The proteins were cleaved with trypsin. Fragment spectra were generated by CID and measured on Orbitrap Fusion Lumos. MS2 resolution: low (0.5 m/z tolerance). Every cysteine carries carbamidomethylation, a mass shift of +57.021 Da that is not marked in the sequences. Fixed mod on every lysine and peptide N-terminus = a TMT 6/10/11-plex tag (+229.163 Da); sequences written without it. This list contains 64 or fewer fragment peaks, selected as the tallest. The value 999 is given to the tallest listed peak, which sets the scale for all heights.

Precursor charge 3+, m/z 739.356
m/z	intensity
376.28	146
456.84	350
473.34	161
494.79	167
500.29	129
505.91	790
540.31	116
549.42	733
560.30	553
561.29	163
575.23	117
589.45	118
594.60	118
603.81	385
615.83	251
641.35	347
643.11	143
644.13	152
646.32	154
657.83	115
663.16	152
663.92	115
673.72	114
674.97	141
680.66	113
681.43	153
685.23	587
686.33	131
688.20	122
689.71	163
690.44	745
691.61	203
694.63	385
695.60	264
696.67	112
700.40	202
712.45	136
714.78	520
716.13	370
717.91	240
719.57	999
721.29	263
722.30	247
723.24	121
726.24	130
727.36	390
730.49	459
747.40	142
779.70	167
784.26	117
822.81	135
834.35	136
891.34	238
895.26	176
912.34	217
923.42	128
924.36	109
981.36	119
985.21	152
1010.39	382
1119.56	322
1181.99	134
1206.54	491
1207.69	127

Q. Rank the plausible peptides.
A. TESVTSGPMSPEGS[Phospho]PSK, 0.95

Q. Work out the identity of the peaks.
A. y1 at 376.28; y7-98(2+) at 456.84; b8(2+) at 494.79; y8-98(2+) at 500.29; y7(2+) at 505.91; y8(2+) at 549.42; y3 at 560.30; y3 M+1 at 561.29; b10(2+) at 603.81; b4 at 646.32; y4 at 727.36; b5 at 747.40; y5 at 784.26; b6 at 834.35; b7 at 891.34; y7 at 1010.39; b9 at 1119.56; b10 at 1206.54; b10 M+1 at 1207.69

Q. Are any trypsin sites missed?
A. No, none.

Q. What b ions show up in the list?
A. b4, b5, b6, b7, b8, b9 and b10.